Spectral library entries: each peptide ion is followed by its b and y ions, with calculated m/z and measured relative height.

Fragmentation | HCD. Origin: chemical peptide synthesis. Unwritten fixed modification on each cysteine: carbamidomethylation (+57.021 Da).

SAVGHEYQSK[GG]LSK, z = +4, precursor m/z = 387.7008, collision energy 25
• 147.113|450 = y1
• 159.076|999 = b2
• 234.145|939 = y2
• 258.145|70 = b3
• 338.703|60 = y5(2+)
• 347.229|659 = y3
• 411.879|280 = y9(3+)
• 430.886|100 = y10(3+)
• 436.698|40 = b8(2+)
• 452.225|100 = b5
• 463.909|549 = y11(3+)
• 487.588|100 = y12(3+)
• 581.268|50 = b6
• 589.367|100 = y4
• 617.315|539 = y9(2+)
• 645.826|519 = y10(2+)
• 676.399|549 = y5
• 695.360|80 = y11(2+)
• 744.331|80 = b7
• 804.457|50 = y6
• 872.390|70 = b8
• 967.521|40 = y7
• 1096.563|60 = y8

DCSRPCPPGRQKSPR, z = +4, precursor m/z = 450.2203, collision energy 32
• 175.119|60 = y1
• 260.103|20 = b4(2+)
• 272.172|20 = y2
• 276.065|50 = b2
• 341.533|50 = y9(3+)
• 388.644|20 = b6(2+)
• 414.744|40 = y7(2+)
• 427.228|40 = y11(3+)
• 463.270|460 = y8(2+)
• 479.261|50 = y12(3+)
• 508.272|999 = y13(3+)
• 511.796|440 = y9(2+)
• 519.198|20 = b4
• 561.616|170 = y14(3+)
• 591.812|30 = y10(2+)
• 640.338|120 = y11(2+)
• 776.281|20 = b6

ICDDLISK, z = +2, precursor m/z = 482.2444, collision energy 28
• 147.113|40 = y1
• 234.145|160 = y2
• 274.122|150 = b2
• 347.229|60 = y3
• 389.149|20 = b3
• 425.702|140 = y7(2+)
• 460.313|50 = y4
• 504.176|110 = b4
• 575.340|70 = y5
• 617.260|80 = b5
• 690.367|539 = y6
• 730.344|10 = b6
• 850.398|999 = y7

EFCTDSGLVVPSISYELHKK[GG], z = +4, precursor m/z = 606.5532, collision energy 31
• 261.156|50 = y1
• 277.118|10 = b2
• 389.251|70 = y2
• 437.149|10 = b3
• 439.238|180 = y10(3+)
• 466.253|10 = y6(2+)
• 472.261|20 = y11(3+)
• 509.769|40 = y7(2+)
• 526.310|60 = y3
• 566.311|60 = y8(2+)
• 609.828|110 = y9(2+)
• 639.394|40 = y4
• 653.224|20 = b5
• 658.354|999 = y10(2+)
• 707.888|180 = y11(2+)
• 757.422|60 = y12(2+)
• 768.436|50 = y5
• 797.277|80 = b7
• 910.361|120 = b8
• 931.500|50 = y6
• 1009.430|60 = b9
• 1018.532|120 = y7
• 1131.616|30 = y8
• 1218.648|30 = y9
• 1315.700|20 = y10

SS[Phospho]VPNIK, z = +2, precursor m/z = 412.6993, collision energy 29
• 147.113|60 = y1
• 236.150|80 = y4(2+)
• 255.038|30 = b2
• 260.197|70 = y2
• 285.684|10 = y5(2+)
• 374.240|50 = y3
• 471.293|999 = y4
• 570.361|60 = y5